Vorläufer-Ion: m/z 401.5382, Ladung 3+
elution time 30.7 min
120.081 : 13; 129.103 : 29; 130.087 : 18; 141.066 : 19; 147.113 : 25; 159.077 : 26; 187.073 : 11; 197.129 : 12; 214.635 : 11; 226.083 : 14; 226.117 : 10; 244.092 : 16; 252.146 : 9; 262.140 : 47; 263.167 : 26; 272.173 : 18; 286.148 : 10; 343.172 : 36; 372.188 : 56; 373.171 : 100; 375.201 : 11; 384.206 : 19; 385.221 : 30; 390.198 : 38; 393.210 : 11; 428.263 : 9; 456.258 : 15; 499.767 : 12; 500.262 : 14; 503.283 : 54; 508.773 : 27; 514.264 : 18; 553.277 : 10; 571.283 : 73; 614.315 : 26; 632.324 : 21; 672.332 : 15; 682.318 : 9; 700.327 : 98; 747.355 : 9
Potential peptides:
- GERLDELQDK | 99%
Modifications: none; Monoisotopic mass: 1201.5939 Da; Error: -0.9 ppm; Explained intensity: 84%; Backbone bonds with an ion: 8 of 9
Explained peaks:
y1 147.113
y2 262.140
y3 390.198
y4 503.283
y4(2+) 252.146
y5 632.324
y6 747.355
y8(2+) 508.773
b2 187.073
b3 343.172
b4 456.258
b5 571.283
b5(2+) 286.148
b6 700.327
y1-18 129.103
y1-17 130.087
y3-18 372.188
y3-17 373.171
y5-18 614.315
y8-18(2+) 499.767
y8-17(2+) 500.262
b5-18 553.277
b6-18 682.318
a2 159.077
a4 428.263
a6 672.332
QD internal 244.092
RLD internal 385.221
ERLD internal 514.264

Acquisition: Sample: Homo sapiens. Cleavage enzyme: trypsin. Frag. method: HCD.